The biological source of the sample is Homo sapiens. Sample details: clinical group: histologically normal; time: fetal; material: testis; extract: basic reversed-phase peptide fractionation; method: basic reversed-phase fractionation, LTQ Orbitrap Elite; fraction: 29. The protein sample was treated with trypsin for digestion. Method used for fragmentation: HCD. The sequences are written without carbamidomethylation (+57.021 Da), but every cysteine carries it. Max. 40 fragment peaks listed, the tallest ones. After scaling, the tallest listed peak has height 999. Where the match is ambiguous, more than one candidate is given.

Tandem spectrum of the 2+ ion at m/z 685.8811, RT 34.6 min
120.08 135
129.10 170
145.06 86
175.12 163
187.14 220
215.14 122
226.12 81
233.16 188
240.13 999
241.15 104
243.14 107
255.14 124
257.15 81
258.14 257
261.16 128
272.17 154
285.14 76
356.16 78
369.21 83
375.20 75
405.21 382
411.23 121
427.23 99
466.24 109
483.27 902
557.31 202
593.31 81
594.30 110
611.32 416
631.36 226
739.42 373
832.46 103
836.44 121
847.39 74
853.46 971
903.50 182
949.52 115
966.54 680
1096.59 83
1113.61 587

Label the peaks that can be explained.
120.08 immonium F; 145.06 b1+; 175.12 y1+; 226.12 int QP; 233.16 int IF-CO; 240.13 b2-H2O+; 243.14 int NK; 255.14 y2-NH3+; 258.14 b2+; 261.16 int IF; 272.17 y2+; 375.20 int FLN; 405.21 b3+; 427.23 y7++; 466.24 y4-NH3+; 483.27 y4+; 557.31 y9++; 594.30 y5-NH3+; 611.32 y5+; 739.42 y6+; 836.44 y7-NH3+; 853.46 y7+; 949.52 y8-NH3+; 966.54 y8+; 1096.59 y9-NH3+; 1113.61 y9+

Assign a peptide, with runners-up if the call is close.
(carb)-TIFLNKQPNPR [99%]

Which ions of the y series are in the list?
y1, y2, y4, y5, y6, y7, y8 and y9.

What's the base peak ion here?
m/z 240.13: b2-H2O+, the first 2 residues (TI), charge 1+ after loss of water.

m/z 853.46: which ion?
The peak at m/z 853.46 belongs to y7+, i.e. the last 7 residues (NKQPNPR), charge 1+.

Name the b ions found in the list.
b1, b2 and b3.